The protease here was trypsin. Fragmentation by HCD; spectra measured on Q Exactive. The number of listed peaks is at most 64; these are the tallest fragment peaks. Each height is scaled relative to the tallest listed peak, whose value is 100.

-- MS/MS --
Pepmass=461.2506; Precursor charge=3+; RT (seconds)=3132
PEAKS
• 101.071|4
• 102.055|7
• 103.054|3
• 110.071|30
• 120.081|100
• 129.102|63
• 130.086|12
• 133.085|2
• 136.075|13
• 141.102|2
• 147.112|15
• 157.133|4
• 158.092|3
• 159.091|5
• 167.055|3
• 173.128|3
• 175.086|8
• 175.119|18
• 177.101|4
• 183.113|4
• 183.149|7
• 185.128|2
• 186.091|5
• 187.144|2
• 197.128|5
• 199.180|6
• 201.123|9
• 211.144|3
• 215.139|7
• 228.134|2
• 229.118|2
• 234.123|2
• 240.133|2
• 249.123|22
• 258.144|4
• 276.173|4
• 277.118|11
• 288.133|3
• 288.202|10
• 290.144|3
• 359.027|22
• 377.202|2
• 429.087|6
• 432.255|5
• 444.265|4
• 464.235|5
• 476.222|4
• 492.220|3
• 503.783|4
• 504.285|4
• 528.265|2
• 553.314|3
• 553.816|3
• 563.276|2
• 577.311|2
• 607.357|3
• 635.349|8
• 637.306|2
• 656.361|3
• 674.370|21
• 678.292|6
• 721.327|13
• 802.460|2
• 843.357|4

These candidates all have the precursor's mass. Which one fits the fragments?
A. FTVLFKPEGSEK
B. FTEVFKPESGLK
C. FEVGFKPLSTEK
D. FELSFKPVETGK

C

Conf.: 99%
Fragment assignments:
ion	m/z
E immonium	102.055
F immonium	120.081
y1-18	129.102
y1-17	130.086
y1	147.112
a2	249.123
y2-18	258.144
b2	277.118
y3	377.202
y4	464.235
y9^2	503.783
y9^2 M+1	504.285
internal-PLSTE	528.265
y10^2	553.314
y10^2 M+1	553.816
y5	577.311
y6-18	656.361
y6	674.370
y7	802.460